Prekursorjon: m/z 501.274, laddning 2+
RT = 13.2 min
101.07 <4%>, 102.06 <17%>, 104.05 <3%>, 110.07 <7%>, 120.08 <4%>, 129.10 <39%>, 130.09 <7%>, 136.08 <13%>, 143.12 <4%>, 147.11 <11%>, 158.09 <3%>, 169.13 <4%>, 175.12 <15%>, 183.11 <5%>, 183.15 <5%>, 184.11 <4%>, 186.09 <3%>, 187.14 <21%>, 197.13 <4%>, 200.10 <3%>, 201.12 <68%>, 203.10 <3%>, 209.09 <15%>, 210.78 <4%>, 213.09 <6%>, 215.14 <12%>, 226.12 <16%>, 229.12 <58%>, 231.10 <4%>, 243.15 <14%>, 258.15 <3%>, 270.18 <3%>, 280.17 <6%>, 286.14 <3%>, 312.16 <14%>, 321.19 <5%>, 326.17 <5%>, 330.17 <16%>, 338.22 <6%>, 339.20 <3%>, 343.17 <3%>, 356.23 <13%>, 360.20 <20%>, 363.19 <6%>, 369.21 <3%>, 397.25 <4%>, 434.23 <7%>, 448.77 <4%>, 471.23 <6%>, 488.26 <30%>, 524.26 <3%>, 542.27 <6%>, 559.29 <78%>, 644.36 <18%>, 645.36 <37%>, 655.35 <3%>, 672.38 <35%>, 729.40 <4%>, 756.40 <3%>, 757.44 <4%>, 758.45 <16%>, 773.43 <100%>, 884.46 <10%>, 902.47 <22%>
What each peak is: 101.07 [immonium Q]; 102.06 [immonium E]; 158.09 [y1-NH3]; 175.12 [y1]; 186.09 [int(QG)]; 187.14 [int(TL-CO)]; 197.13 [int(TL-H2O)]; 200.10 [int(AQ)]; 201.12 [a2]; 203.10 [int(ET-CO)]; 213.09 [int(ET-H2O)]; 215.14 [int(TL)]; 229.12 [b2]; 231.10 [int(ET)]; 312.16 [b3-H2O]; 330.17 [b3]; 343.17 [y3-NH3]; 360.20 [y3]; 471.23 [y4-NH3]; 488.26 [y4]; 542.27 [y5-NH3]; 559.29 [y5]; 655.35 [y6-NH3]; 672.38 [y6]; 756.40 [y7-NH3]; 773.43 [y7]; 884.46 [y8-H2O]; 902.47 [y8]
Proposed sequence: VETLAQGQR
Chance of being right: 0.99
Molecular formula: C41H72N14O15
Calculated monoisotopic mass: 1000.5302 Da
Share of listed intensity explained: 65%
Cleavages seen: 7 of 8
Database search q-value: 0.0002
Observed mass: 1000.533 Da

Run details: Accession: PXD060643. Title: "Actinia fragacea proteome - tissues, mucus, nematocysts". Taxon: Actinia fragacea. Conditions of this sample: extract: SDT buffer protein extract, trypsin digest. The protein sample was treated with trypsin for digestion. Precursors were fragmented using HCD; instrument: Q Exactive HF.